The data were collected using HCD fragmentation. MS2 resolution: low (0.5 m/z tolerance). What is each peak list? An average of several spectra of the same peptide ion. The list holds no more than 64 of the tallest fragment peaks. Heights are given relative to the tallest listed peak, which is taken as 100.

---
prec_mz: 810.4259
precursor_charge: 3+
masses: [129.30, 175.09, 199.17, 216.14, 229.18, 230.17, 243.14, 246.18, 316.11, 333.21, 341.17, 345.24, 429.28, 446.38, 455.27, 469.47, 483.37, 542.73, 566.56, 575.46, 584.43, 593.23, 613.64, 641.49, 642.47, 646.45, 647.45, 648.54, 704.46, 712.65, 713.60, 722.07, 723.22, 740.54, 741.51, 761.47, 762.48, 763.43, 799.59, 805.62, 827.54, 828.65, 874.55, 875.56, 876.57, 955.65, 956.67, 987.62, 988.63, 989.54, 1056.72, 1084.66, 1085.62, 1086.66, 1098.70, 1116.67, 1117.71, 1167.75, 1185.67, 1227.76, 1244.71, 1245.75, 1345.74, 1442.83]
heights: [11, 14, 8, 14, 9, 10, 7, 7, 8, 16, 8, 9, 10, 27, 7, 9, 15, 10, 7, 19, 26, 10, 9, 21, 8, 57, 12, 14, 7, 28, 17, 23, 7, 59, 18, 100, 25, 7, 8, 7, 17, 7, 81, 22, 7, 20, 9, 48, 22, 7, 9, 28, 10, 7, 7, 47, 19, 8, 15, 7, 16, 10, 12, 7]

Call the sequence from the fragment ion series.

In neutral form, the 3+ precursor at m/z 810.4259 has a mass of 2428.256 Da.

With water plus a proton (19.018) as the starting point, the y ladder from the C-terminus reads:
y1 175.09: +156.07 = R
y2 246.18: +71.09 = A
y3 333.21: +87.03 = S
y4 446.38: +113.17 = L/I
y5 575.46: +129.08 = E
y6 646.45: +70.99 = A
y7 761.47: +115.02 = D
y8 874.55: +113.08 = L/I
y9 987.62: +113.07 = L/I
y10 1116.67: +129.05 = E
y11 1244.71: +128.04 = K/Q
y12 1345.74: +101.03 = T
The gap from the last y ion to the whole peptide (MH+) is 1083.52, which corresponds to an unassigned stretch

b series, read from the N-terminus, beginning at a proton (1.007):
b(n) 483.37: +482.36 = an unassigned stretch
b(n) 584.43: +101.06 = T
b(n) 641.49: +57.06 = G
b(n) 740.54: +99.05 = V
b(n) 827.54: +87.00 = S
b(n) 955.65: +128.11 = K/Q
b(n) 1084.66: +129.01 = E
b(n) 1185.67: +101.01 = T
b(n) 1442.83: +257.16 = maybe A + W, or E + K/Q, or R + T; order not shown

Reading, N- to C-terminus: {482.36}TGVS(K/Q)ET(K/Q)ELLDAELSAR (unresolved stretches are given as masses). L is written for L/I.

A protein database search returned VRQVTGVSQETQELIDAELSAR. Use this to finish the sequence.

482.36 Da is VRQV, whose residues add up to 482.297.
Total: 2428.256 Da calculated, 2428.256 Da from the precursor.

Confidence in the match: 99%
Matched peaks:
y1 175.09
y2-17 229.18
y2 246.18
y3 333.21
y4-17 429.28
y4 446.38
b4 483.37
b10^2+ 542.73
b5-18 566.56
y5 575.46
b5 584.43
b11^2+ 593.23
b6 641.49
b6 13C 642.47
y6 646.45
y6 13C 647.45
b12-18^2+ 648.54
b13^2+ 722.07
b7 740.54
b7 13C 741.51
y7 761.47
y7 13C 762.48
a8 799.59
b8 827.54
b8 13C 828.65
y8 874.55
y8 13C 875.56
b9 955.65
b9 13C 956.67
y9 987.62
y9 13C 988.63
b10 1084.66
b10 13C 1085.62
y10-18 1098.70
y10 1116.67
y10 13C 1117.71
b11-18 1167.75
b11 1185.67
y11-17 1227.76
y11 1244.71
y11 13C 1245.75
y12 1345.74
b13 1442.83